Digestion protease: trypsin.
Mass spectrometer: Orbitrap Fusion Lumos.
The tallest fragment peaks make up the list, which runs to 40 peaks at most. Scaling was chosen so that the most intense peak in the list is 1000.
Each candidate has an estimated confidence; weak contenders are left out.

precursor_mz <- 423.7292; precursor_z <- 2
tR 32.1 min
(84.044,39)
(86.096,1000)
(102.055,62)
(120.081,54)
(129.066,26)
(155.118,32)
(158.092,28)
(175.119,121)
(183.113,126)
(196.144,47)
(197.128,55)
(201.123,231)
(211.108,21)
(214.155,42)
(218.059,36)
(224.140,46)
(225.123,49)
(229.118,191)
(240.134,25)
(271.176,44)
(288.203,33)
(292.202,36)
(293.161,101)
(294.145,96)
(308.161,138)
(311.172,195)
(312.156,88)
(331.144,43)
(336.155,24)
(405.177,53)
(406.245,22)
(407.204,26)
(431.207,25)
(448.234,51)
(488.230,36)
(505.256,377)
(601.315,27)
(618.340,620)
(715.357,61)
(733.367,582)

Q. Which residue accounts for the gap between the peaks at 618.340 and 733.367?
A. The step is 115.027; aspartate (D) has residue mass 115.027 and matches it.

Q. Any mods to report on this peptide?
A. Yes, it bears carbamidomethylation on C5.

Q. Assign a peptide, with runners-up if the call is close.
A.
1. IDLGC[Carbamidomethyl]IR [high]

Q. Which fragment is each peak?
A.
86.10	Imm-L/I
158.09	y1-NH3
175.12	y1
201.12	a2
211.11	b2-H2O
218.06	GC[Carbamidomethyl] internal
229.12	b2
271.18	y2-NH3
288.20	y2
331.14	LGC[Carbamidomethyl] internal
431.21	y3-NH3
448.23	y3
488.23	y4-NH3
505.26	y4
601.32	y5-NH3
618.34	y5
715.36	y6-H2O
733.37	y6

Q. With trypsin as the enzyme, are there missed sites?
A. Missed sites: 0.